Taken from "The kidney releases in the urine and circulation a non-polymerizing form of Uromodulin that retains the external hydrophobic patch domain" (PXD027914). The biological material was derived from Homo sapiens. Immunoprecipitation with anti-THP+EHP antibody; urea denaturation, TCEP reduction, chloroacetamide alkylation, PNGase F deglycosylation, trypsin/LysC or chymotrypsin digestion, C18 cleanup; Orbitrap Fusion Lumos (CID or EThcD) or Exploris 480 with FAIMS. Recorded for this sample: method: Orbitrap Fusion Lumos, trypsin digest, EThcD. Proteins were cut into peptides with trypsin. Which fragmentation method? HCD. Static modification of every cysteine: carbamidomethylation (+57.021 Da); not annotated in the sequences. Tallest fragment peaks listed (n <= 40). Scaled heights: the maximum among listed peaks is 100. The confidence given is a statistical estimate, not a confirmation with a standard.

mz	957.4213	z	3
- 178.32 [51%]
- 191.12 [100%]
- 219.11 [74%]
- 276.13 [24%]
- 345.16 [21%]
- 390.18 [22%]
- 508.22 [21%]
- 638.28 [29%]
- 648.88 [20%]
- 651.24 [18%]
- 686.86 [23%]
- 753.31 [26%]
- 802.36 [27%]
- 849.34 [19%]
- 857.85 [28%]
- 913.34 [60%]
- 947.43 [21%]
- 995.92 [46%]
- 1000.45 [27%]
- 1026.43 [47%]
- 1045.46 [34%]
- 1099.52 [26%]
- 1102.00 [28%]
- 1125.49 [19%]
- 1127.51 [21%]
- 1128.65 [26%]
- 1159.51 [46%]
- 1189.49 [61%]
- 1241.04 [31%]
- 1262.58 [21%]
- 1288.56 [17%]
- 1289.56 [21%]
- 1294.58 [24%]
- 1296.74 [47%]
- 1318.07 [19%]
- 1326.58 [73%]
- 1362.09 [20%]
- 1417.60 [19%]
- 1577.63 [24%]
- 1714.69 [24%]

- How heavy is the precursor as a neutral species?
  2869.242 Da = 3 × (m/z − 1.00728).

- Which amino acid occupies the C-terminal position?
  That is lysine (K).

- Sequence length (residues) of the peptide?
  A total of 23 residues.

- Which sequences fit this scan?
  FAGNYDLVYLHCEVYLCDTM[+15.9949]NEK
Estimated probability: 0.99

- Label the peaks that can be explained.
  191.12 → a2
219.11 → b2
276.13 → b3
390.18 → b4
638.28 → y5
651.24 → b6-NH3
753.31 → y6
849.34 → y13-NH3(2+)
857.85 → y13(2+)
913.34 → y7
995.92 → y15(2+)
1026.43 → y8
1045.46 → y16(2+)
1102.00 → y17(2+)
1125.49 → y9-CH4SO
1127.51 → y18-CH4SO(2+)
1159.51 → y18(2+)
1189.49 → y9
1241.04 → b20(2+)
1288.56 → y10
1289.56 → y10 isotope
1294.58 → y21-CH4SO(2+)
1318.07 → y21-NH3(2+)
1326.58 → y21(2+)
1362.09 → y22(2+)
1417.60 → y11
1577.63 → y12
1714.69 → y13

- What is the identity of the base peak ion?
  That's a2 at m/z 191.12, in other words the first 2 residues (FA), charge 1+, minus CO.

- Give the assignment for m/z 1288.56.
  That's y10 at m/z 1288.56, in other words the last 10 residues (VYLCDTMNEK), charge 1+.

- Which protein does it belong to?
  Uromodulin (UMOD, P07911), residues 555 to 577.